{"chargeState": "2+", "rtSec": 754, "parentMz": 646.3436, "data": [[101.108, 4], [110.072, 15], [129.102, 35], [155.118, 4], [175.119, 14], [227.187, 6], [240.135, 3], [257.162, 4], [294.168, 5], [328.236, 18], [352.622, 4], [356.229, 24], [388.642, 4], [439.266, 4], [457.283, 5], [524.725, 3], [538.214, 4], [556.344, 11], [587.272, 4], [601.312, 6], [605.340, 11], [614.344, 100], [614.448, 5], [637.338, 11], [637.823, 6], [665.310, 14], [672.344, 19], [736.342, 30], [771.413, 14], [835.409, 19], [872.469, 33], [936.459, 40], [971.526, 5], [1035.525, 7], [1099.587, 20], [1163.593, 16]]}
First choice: KGAVTVATNM[+15.9949]AGR
Estimated probability: 99%
Elemental formula: C52H94N18O18S
Mass error: +0.9 ppm
Intensity explained: 74%
Cleavages seen: 7 of 12
Species: Frankia alni
Observed mass: 1290.673 Da
Residues the ladder does not order: G2-A3, T8-G12
Matched peaks: parent-CH4SO²⁺ (614.344); y9 (936.459); y7 (736.342); b4 (356.229); y12-CH4SO (1099.587); y7-CH4SO (672.344); y8 (835.409); a4 (328.236); y12 (1163.593); y8-CH4SO (771.413); y1 (175.119); y6 (665.310); parent-H2O²⁺ (637.338); b6 (556.344); y10 (1035.525); parent-NH3²⁺ (637.823); y10-CH4SO (971.526); b5 (457.283); b5-H2O (439.266); b3 (257.162); a1 (101.108); b3-NH3 (240.135)

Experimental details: The origin of the sample is Frankia alni ACN14a. The sample: strain: ACN14a. Protease: trypsin. Data acquired on Q Exactive.